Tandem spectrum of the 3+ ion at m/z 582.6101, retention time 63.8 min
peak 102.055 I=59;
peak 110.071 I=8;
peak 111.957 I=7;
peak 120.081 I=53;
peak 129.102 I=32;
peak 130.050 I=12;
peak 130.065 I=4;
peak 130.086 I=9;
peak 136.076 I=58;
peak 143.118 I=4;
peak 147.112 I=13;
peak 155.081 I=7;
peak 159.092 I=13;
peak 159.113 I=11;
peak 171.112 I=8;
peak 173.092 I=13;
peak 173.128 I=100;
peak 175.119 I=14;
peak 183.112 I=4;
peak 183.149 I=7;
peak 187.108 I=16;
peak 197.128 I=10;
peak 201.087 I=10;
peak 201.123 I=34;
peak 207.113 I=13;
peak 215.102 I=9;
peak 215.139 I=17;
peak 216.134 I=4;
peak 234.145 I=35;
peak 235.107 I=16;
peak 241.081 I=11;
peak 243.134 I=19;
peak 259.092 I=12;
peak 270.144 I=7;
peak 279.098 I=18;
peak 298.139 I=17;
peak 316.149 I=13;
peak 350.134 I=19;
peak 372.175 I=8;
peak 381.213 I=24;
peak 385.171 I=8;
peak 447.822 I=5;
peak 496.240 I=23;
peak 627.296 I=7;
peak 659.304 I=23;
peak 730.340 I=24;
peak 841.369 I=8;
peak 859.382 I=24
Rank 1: SLDSLEEIEAYDFSK 99%
Elemental formula: C77H116N16O30
Monoisotopic mass: 1744.8043 Da
Mass error: +2.4 ppm
Intensity explained: 84%
Bond coverage: 9 of 14
From protein: DUF4214 domain-containing protein (Synpcc7942_1128, Q31P61)
Location: 133-147
Protein's organism: Synechococcus elongatus
Observed mass: 1744.808 Da
Interpreted peaks:
ion	m/z
y1	147.112
y2	234.145
y3	381.213
y4	496.240
y5	659.304
y6	730.340
y7	859.382
b2	201.123
b3	316.149
y1-H2O	129.102
y1-NH3	130.086
y2-H2O	216.134
y7-H2O	841.369
b2-H2O	183.112
b3-H2O	298.139
b4-H2O	385.171
b6-H2O	627.296
a2	173.128
internal-EA-CO	173.092
internal-EA	201.087
internal-AY-CO	207.113
internal-LE-CO	215.139
internal-AY	235.107
internal-EE-H2O	241.081
internal-LE	243.134
internal-EE	259.092
internal-YD	279.098
internal-AYD	350.134
internal-LEE	372.175
imm. E	102.055
imm. F	120.081
imm. Y	136.076

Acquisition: The sample was taken from Synechococcus elongatus PCC 7942 = FACHB-805. Conditions of this sample: strain: PCC 7942; material: isolated thylakoid membranes; genotype: wild type; medium: BG11; treatment: growth light (40 µmol photons m-2 s-1); time: 14 days. Enzyme used for proteolysis: trypsin. Data acquired on Q Exactive.